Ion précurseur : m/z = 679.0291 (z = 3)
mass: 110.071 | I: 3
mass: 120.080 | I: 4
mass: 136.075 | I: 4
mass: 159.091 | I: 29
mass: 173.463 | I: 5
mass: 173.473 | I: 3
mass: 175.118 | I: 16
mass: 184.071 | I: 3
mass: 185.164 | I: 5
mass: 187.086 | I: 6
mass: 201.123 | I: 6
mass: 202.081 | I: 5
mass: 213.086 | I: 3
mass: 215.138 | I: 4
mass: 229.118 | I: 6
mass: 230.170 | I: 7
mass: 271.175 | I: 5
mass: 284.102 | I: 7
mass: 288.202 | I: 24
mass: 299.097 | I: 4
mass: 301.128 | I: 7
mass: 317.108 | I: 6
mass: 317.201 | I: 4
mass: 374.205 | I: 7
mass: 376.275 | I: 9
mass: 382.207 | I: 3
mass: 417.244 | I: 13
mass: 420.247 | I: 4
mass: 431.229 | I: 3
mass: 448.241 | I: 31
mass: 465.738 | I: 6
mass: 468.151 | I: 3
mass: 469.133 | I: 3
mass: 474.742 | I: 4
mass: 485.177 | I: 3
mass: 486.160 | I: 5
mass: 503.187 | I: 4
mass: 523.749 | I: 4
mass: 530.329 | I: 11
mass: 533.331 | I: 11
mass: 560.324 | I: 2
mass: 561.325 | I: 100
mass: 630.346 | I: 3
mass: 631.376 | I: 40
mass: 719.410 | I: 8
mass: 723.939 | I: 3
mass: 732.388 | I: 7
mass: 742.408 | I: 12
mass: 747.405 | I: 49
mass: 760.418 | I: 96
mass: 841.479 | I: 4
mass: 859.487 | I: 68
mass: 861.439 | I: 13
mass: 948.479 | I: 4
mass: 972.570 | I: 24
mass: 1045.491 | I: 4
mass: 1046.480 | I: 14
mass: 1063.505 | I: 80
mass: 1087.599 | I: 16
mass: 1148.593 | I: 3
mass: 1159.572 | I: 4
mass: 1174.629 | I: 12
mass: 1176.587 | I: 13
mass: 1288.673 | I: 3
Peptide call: (tmt)-SMIWNSDLVETLELR 99%
Chemical formula: C87[13C]4H148N21[15N]O28S | Explained intensity: 88% | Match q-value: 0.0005 | Protein match: Succinate dehydrogenase [ubiquinone] flavoprotein subunit, mitochondrial (CTHT_0057970, G0SCP6) | Protein positions: 557-571
Marked peaks: 159.091 [Imm-W], 175.118 [y1+], 184.071 [internal-NS-H2O], 201.123 [internal-DL-CO], 202.081 [internal-NS], 215.138 [internal-TL], 229.118 [internal-DL], 230.170 [cleaved tag], 271.175 [y2-NH3+], 288.202 [y2+], 299.097 [internal-NSD-H2O], 301.128 [internal-WN], 317.108 [internal-NSD], 317.201 [b1+], 417.244 [y3+], 420.247 [a2+], 448.241 [b2+], 503.187 [internal-WNSD], 530.329 [y4+], 533.331 [a3+], 561.325 [b3+], 631.376 [y5+], 719.410 [a4+], 742.408 [y6-H2O+], 747.405 [b4+], 760.418 [y6+], 841.479 [y7-H2O+], 859.487 [y7+], 861.439 [b5+], 948.479 [b6+], 972.570 [y8+], 1045.491 [b7-H2O+], 1046.480 [b7-NH3+], 1063.505 [b7+], 1087.599 [y9+], 1148.593 [a8+], 1159.572 [b8-NH3+], 1174.629 [y10+], 1176.587 [b8+], 1288.673 [y11+]

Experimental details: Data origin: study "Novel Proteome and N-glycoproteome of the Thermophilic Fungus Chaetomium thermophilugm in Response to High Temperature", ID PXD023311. The sample under study is from Thermochaetoides thermophila. The study asks how the thermophilic fungus Chaetomium thermophilum adapts to high temperature. Mycelia grown for 3 days at the minimum, optimum and maximum growth temperatures (30, 50 and 55 °C) were compared by TMT-labelled quantitative proteomics and HILIC-enriched N-glycoproteomics. Experimental condition: strain: CGMCC 3.17990; material: mycelium; medium: CCM medium; time: 3 days growth; temperature: 30, 50 and 55 °C mixed in one TMT set; fraction: 5. The proteins underwent trypsin digestion. Mass spectrometer: Q Exactive Plus. Fragmentation method: HCD.